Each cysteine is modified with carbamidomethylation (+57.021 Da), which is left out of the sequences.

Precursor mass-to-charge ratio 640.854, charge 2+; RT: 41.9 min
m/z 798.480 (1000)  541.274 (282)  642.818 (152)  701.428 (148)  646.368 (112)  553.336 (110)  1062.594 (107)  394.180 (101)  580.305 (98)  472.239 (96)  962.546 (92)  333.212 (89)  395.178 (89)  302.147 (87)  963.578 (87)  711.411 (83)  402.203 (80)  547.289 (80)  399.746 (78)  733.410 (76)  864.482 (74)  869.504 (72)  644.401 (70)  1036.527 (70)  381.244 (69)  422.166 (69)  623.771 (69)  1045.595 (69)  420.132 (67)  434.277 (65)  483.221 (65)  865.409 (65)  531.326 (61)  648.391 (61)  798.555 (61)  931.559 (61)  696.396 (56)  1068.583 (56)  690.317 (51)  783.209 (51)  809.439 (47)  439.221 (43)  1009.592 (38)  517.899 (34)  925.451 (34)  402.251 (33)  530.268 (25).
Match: AFTYPGLLATAR (85%)
Elemental formula: C60H93N15O16; Calculated monoisotopic mass: 1279.6925 Da; Intensity explained: 38%; Cleavages seen: 5 of 11; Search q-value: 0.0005; Protein match: ARO8 family aminotransferase/HTH DNA-binding protein (CCNA_03215, A0A0H3CE95); Observed mass: 1279.693 Da; Cleavage: one end was not made by the enzyme; Order not shown by the fragments: A1-F2, T3-Y4, L8-R12
Annotated peaks: 302.147: b3-H2O; 399.746: y8++; 483.221: b4; 531.326: y5; 553.336: int. PGLLAT; 644.401: y6; 701.428: y7; 798.480: y8; 1062.594: y10

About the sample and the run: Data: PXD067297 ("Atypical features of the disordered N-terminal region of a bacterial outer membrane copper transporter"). The specimen is from Caulobacter vibrioides NA1000. Sample conditions: strain: NA1000; medium: PYE. Protease for the digest: trypsin. Source instrument: timsTOF Pro.